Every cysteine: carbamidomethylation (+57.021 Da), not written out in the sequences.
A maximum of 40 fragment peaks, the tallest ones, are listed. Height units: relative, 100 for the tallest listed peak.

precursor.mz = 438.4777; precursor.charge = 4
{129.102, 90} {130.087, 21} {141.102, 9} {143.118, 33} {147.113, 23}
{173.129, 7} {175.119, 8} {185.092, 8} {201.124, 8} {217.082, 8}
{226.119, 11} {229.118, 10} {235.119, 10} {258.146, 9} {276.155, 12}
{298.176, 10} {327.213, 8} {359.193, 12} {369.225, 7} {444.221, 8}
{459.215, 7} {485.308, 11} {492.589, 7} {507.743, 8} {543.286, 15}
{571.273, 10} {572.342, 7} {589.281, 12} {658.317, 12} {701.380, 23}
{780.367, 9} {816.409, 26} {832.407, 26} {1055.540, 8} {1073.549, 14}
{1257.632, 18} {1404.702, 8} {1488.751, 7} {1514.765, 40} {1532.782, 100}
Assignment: KIYDMEHIFLNATR
Match probability: 0.85
Mods: none | Calculated monoisotopic mass: 1749.8872 Da | Precursor mass error: -3.2 ppm | Matched intensity: 9% | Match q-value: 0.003 | Species: Mus musculus
Explained peaks:
{129.102, 90}[unassigned] {130.087, 21}[unassigned] {141.102, 9}[unassigned] {143.118, 33}[unassigned] {147.113, 23}[unassigned]
{173.129, 7}[unassigned] {175.119, 8}[y1] {185.092, 8}[unassigned] {201.124, 8}[unassigned] {217.082, 8}[unassigned]
{226.119, 11}[unassigned] {229.118, 10}[unassigned] {235.119, 10}[unassigned] {258.146, 9}[unassigned] {276.155, 12}[unassigned]
{298.176, 10}[unassigned] {327.213, 8}[unassigned] {359.193, 12}[unassigned] {369.225, 7}[unassigned] {444.221, 8}[y4-NH3]
{459.215, 7}[b7^2] {485.308, 11}[unassigned] {492.589, 7}[b12^3] {507.743, 8}[unassigned] {543.286, 15}[unassigned]
{571.273, 10}[unassigned] {572.342, 7}[unassigned] {589.281, 12}[b9^2] {658.317, 12}[unassigned] {701.380, 23}[unassigned]
{780.367, 9}[b6] {816.409, 26}[unassigned] {832.407, 26}[unassigned] {1055.540, 8}[unassigned] {1073.549, 14}[unassigned]
{1257.632, 18}[unassigned] {1404.702, 8}[b11] {1488.751, 7}[unassigned] {1514.765, 40}[unassigned] {1532.782, 100}[unassigned]

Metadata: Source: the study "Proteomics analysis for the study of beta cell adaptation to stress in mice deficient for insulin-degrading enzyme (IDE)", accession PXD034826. The material is from Mus musculus. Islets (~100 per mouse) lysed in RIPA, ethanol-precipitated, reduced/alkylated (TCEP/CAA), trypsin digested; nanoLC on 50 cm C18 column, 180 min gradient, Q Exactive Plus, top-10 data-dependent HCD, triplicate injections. Sample details: strain: NOD; material: pancreatic islets. The protease here was trypsin. The peak lists were processed by MaxQuant, which moves fragments of known charge to their 1+ m/z.